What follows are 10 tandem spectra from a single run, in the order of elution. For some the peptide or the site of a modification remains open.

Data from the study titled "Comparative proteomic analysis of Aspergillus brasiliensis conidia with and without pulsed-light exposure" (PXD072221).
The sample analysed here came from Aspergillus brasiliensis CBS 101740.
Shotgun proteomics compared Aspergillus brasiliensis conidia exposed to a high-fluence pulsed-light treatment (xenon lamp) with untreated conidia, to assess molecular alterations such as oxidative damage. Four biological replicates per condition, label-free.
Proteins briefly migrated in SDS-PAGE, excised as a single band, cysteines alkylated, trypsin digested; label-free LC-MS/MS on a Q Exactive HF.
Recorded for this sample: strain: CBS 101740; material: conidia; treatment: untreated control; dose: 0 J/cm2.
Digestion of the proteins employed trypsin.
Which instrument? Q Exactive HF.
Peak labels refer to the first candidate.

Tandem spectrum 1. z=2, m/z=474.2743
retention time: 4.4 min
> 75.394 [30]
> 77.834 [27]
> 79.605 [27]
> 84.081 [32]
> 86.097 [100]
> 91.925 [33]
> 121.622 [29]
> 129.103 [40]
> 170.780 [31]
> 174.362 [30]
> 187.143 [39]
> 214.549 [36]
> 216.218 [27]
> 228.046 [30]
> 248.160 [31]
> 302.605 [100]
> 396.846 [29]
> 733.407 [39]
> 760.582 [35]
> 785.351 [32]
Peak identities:
86.10,immonium L/I
129.10,y1-H2O
733.41,y6
187.14,a2
84.08,immonium K-NH3
248.16,y2
Proposed peptides:
1. LTEKVETK (0.90)
Bonds covered: 2 of 7 | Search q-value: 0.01

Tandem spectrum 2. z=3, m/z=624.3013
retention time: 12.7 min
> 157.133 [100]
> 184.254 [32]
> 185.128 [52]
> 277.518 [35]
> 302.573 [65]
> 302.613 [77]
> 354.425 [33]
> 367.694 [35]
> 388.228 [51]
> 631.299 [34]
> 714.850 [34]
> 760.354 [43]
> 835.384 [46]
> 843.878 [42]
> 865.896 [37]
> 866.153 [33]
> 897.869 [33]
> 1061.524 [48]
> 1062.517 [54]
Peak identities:
157.13,a2
185.13,b2
388.23,y3
1061.52,y9
760.35,y6
843.88,y15^2
Proposed peptides:
1. LADSGTQHTTVEQDNVR (0.90)
Bonds covered: 4 of 16 | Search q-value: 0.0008

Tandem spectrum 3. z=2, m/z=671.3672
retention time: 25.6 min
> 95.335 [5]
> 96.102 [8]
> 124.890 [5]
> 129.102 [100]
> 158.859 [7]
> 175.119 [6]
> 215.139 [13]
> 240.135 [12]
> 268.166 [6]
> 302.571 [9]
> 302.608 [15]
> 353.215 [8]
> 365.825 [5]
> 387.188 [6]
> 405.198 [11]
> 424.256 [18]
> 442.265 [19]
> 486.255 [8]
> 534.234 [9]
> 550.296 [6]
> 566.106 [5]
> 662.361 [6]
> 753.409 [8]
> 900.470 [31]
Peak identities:
900.47,y8
442.27,b4
424.26,b4-H2O
215.14,a2
240.14,int APA
405.20,y3
534.23,y4
353.22,b3-H2O
486.26,y9^2
268.17,int PAV
662.36,precursor-H2O^2
550.30,y10^2
387.19,y3-H2O
Proposed peptides:
1. ELKAPAVVEKEE (0.90)
Bonds covered: 5 of 11 | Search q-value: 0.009

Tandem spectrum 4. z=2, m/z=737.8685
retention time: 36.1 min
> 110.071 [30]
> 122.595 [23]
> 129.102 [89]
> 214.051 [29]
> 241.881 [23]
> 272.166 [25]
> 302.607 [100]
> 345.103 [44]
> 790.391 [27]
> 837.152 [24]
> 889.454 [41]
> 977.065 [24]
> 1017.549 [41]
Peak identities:
345.10,b3
889.45,y7
1017.55,y8
790.39,y6
Proposed peptides:
1. DNDIKVIEC[Carbamidomethyl]NVR (0.90)
Bonds covered: 4 of 11 | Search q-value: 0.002

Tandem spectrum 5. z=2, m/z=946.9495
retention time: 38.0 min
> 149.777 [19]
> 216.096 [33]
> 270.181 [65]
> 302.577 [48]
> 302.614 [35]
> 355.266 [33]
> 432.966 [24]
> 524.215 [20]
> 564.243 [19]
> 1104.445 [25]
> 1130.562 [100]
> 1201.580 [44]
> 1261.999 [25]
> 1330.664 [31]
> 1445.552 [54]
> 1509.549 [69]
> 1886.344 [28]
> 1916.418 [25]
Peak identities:
1130.56,y10
1201.58,y11
216.10,b2
564.24,b5
Proposed peptides:
1. SQYNAGAAPSYVHDVTGR (0.60)

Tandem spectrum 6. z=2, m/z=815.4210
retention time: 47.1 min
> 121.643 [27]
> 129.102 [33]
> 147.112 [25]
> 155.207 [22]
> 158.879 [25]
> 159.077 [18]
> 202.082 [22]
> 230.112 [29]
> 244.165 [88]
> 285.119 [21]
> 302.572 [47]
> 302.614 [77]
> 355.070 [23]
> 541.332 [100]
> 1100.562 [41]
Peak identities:
541.33,y5
244.17,y2
1100.56,y10
129.10,y1-H2O
230.11,int TQ
147.11,y1
202.08,b2
285.12,b3-H2O
Proposed peptides:
1. SNTQVDETTLPSIPK (0.90)
Bonds covered: 5 of 14 | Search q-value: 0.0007

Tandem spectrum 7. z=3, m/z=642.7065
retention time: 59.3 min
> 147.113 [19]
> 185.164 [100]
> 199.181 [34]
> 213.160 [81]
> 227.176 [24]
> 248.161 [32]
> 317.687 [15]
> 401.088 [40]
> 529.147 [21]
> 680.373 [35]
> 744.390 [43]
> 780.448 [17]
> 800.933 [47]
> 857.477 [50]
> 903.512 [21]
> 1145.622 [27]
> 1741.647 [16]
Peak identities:
185.16,a2
213.16,b2
857.48,y15^2
800.93,y14^2
744.39,y13^2
199.18,int LL-CO
248.16,y2
1145.62,y10
227.18,int LL
903.51,y8
147.11,y1
Proposed peptides:
1. VLLLENVNQTGRDILTK (0.90)
Bonds covered: 7 of 16 | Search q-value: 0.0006

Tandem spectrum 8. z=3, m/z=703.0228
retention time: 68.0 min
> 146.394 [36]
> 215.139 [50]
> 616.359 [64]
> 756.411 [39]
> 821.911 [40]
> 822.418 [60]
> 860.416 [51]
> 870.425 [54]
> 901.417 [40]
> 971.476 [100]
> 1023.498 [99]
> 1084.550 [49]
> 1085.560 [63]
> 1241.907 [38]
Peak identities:
971.48,b9
1023.50,y9
616.36,y6
1085.56,b10 isotope
870.43,b8
860.42,y8
215.14,a2
1084.55,b10
Proposed peptides:
1. IEALRGDDTIYEDLGLDAK (0.60)

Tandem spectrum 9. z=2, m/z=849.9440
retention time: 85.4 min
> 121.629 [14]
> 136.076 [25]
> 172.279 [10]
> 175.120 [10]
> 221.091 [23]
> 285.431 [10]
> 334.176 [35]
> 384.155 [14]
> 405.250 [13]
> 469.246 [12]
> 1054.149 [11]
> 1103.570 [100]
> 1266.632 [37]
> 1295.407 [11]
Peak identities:
1103.57,y9
1266.63,y10
334.18,b3
136.08,immonium Y
221.09,b2
175.12,y1
Proposed peptides:
1. YGLVYPGVGWVFWR (0.90)
Bonds covered: 5 of 13 | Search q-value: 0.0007

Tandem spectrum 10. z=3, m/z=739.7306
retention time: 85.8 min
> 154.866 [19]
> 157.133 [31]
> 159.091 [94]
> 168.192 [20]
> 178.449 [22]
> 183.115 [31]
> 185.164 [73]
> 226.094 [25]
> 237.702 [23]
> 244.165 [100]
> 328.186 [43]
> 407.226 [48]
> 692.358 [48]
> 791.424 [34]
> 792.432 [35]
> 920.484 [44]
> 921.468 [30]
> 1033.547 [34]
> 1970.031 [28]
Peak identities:
244.17,y2
159.09,immonium W
185.16,a2
407.23,y3
692.36,y6
328.19,b3
792.43,y7 isotope
1033.55,y9
791.42,y7
Proposed peptides:
1. VLDIGTGTGLWAIEVGDLYPK (0.90)
Bonds covered: 6 of 20 | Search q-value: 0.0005